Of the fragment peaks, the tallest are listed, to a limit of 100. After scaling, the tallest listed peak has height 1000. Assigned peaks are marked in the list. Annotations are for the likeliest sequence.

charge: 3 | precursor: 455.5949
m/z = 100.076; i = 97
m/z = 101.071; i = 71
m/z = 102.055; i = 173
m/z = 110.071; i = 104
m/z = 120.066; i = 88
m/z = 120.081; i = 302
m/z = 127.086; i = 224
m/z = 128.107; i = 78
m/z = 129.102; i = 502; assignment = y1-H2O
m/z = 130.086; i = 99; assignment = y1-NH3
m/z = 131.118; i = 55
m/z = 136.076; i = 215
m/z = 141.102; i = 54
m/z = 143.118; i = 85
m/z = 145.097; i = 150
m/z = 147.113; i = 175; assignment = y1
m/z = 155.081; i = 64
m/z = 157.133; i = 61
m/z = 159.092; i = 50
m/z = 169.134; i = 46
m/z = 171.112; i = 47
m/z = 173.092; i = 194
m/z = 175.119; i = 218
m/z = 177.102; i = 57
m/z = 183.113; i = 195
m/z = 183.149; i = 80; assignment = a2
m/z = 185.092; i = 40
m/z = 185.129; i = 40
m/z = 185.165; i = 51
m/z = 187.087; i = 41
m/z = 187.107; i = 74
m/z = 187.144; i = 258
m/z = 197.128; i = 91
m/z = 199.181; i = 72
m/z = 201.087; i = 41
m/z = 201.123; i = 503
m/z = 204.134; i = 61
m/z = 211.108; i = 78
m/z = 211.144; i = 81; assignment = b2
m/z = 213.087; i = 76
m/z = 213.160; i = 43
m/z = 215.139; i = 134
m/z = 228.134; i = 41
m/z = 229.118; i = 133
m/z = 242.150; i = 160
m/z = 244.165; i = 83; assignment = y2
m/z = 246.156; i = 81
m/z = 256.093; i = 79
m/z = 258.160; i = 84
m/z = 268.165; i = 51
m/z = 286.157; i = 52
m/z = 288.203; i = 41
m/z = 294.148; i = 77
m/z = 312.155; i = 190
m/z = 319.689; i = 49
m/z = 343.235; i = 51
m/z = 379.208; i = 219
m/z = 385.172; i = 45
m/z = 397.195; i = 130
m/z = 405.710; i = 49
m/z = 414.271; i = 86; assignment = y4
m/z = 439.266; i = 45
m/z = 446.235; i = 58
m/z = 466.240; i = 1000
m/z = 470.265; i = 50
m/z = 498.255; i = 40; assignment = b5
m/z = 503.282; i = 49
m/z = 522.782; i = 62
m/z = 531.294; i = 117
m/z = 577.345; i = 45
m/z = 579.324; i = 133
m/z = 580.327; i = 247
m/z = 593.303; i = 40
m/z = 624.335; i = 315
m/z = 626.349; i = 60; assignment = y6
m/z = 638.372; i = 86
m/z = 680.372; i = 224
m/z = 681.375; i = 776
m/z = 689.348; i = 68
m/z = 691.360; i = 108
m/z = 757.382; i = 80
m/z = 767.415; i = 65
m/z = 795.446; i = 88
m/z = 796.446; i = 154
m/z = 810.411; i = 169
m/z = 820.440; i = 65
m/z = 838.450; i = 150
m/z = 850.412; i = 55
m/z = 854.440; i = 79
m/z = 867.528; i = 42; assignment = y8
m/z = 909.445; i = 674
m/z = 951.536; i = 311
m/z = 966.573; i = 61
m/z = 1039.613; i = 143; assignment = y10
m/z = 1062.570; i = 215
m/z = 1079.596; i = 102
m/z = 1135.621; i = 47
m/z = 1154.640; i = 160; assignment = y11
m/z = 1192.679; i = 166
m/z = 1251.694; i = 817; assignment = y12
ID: LPDTALKPDLGPK (probable, 90%)
Chemical formula: C62H105N15O19; Calculated mass: 1363.7711 Da; Precursor error: -6.0 ppm; Cleavages seen: 8 of 12; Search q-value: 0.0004

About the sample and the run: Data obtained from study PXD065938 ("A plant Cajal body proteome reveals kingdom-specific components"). The biological source of the sample is Nicotiana benthamiana. The sample: material: leaf nuclear fractions and isolated Cajal bodies; extract: fluorescence-activated sorted nuclei and particles, crosslink reversed; method: label-free, Orbitrap Exploris 480, top20 HCD; pooled peak list. Protease for the digest: trypsin. Fragment peaks have been charge-reduced to 1+ wherever their charge could be determined.